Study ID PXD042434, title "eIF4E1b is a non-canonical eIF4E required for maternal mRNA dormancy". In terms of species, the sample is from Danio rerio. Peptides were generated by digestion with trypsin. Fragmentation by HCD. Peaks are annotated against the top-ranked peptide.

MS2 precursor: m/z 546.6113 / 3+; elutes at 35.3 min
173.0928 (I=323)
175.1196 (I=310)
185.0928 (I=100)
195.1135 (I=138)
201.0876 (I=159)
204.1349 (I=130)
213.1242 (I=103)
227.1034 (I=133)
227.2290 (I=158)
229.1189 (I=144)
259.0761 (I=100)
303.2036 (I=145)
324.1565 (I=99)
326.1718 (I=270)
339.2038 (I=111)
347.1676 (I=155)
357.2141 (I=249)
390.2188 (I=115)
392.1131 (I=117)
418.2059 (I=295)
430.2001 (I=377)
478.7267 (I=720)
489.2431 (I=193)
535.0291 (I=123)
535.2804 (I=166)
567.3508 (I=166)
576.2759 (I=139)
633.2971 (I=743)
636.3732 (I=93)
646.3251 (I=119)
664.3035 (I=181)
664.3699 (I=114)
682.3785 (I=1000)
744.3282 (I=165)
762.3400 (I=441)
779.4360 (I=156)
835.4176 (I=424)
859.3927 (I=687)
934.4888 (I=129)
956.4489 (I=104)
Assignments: y1 = 175.1196, int PP = 195.1135, int EP = 227.1034, int VE = 229.1189, int PPE = 324.1565, int VEP = 326.1718, b3-H2O = 339.2038, y3 = 347.1676, b3 = 357.2141, b7 2+ = 390.2188, y4 = 418.2059, y9 2+ = 430.2001, y10 2+ = 478.7267, y5 = 489.2431, b5 = 567.3508, y6 = 576.2759, y7 = 633.2971, b6-H2O = 664.3699, b6 = 682.3785, y8-H2O = 744.3282, y8 = 762.3400, b7 = 779.4360, y9 = 859.3927, y10 = 956.4489
Call: KVEPLDPPEGSAAGDR
Match confidence: 0.99
Modifications: none | Molecular formula: C69H112N20O26 | Calculated mass: 1636.8057 Da | Precursor error: +3.9 ppm | Intensity explained: 73% | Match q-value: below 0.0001 | Protein match: Tyrosine--tRNA ligase, cytoplasmic (yars1, Q6TGS6) | Protein positions: 452-467 | Observed mass: 1636.812 Da | Residues the ladder does not order: K1-E3, P4-L5, G14-D15